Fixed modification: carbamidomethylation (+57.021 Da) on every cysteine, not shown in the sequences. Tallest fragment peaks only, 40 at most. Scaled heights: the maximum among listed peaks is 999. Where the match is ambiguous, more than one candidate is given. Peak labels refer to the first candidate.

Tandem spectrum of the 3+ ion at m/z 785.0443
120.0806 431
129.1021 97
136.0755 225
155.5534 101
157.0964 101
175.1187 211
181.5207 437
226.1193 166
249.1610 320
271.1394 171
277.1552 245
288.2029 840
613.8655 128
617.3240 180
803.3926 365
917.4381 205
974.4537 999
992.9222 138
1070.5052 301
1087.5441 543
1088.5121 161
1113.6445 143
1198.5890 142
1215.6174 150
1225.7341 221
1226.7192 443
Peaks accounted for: 120.0806 = imm F | 136.0755 = imm Y | 175.1187 = y1 | 249.1610 = a2 | 277.1552 = b2 | 288.2029 = y2 | 617.3240 = y5 | 803.3926 = y7 | 917.4381 = y8 | 974.4537 = y9 | 1070.5052 = y10-NH3 | 1087.5441 = y10 | 1198.5890 = y11-NH3 | 1215.6174 = y11
First choice: LYTWGAGQNFQLGNGEDVDIR
Conf.: fairly confident, 90%
Molecular formula: C104H153N29O34; Error: -1.0 ppm; Source protein: Regulator of chromosome condensation RCC1 (TGME49_213900, A0A125YSM6); Position in protein: 745-765; Taxon: Toxoplasma gondii; Observed mass: 2352.111 Da

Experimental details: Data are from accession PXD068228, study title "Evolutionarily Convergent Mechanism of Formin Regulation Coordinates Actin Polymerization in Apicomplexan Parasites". This sample is of Toxoplasma gondii ME49 origin. Experimental condition: strain: ME49; extract: in-gel tryptic digest. The proteins underwent trypsin digestion. The mass spectrometer was Orbitrap Eclipse.